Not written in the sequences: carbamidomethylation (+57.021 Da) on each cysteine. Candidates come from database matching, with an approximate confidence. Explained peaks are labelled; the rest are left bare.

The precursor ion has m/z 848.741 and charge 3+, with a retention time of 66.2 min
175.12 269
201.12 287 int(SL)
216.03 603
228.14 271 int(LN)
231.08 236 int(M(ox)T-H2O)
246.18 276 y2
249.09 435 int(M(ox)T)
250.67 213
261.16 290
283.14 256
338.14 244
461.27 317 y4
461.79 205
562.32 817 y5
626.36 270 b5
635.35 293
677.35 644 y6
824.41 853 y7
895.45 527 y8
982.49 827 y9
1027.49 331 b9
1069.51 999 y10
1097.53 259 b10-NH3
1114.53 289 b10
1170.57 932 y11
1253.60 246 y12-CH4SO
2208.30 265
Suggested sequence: (ac)-LKDLNSQADSLM(ox)TSSAFDTSQVK - 0.55 or LK(ac)DLNSQADSLM(ox)TSSAFDTSQVK - 0.05
Too few site-determining ions to place the modification firmly.

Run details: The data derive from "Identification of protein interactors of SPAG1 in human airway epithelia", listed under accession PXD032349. Source species: Homo sapiens. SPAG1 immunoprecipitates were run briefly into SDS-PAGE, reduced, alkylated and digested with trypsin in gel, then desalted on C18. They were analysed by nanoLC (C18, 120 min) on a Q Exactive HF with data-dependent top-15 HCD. For digestion, trypsin was used. The instrument was Q Exactive HF, and the fragmentation method was HCD.